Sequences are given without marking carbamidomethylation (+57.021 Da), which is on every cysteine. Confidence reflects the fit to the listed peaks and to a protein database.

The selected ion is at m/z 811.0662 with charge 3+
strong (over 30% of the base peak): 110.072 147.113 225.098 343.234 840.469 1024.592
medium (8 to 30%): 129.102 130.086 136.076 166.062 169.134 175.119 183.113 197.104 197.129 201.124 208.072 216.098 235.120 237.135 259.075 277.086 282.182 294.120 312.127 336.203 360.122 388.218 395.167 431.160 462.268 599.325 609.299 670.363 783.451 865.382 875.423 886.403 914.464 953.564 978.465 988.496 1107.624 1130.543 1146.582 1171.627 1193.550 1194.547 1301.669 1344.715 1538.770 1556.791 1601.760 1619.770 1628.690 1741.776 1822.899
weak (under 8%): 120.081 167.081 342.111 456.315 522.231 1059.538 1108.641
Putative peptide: SHSTPVPHSAEGPNDDLYAIPVK, 0.90
PTMs: none; Monoisotopic mass: 2430.1816 Da; Explained intensity: 40%; Bonds covered: 9 of 22; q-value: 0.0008; Measured neutral mass: 2430.177 Da
Ions assigned:
m/z 147.113: y1
m/z 343.234: y3
m/z 456.315: y4
m/z 1301.669: y12
m/z 1822.899: y17
m/z 225.098: b2
m/z 312.127: b3
m/z 609.299: b6
m/z 1628.690: b16
m/z 1741.776: b17
m/z 129.102: y1-H2O
m/z 130.086: y1-NH3
m/z 294.120: b3-H2O
m/z 395.167: b4-H2O
m/z 197.104: a2
m/z 282.182: int AIP
m/z 522.231: int PHSAE
m/z 110.072: imm H
m/z 136.076: imm Y

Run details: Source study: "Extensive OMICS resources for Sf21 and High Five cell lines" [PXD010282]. Organisms in this study: Spodoptera frugiperda and Trichoplusia ni. Recorded for this sample: strain: Sf21; material: cells; extract: tryptic peptides, high pH reversed-phase prefractionated; method: MaxQuant Andromeda peak list, HCD FTMS. The protease used was trypsin. The peak lists were processed by MaxQuant, which moves fragments of known charge to their 1+ m/z.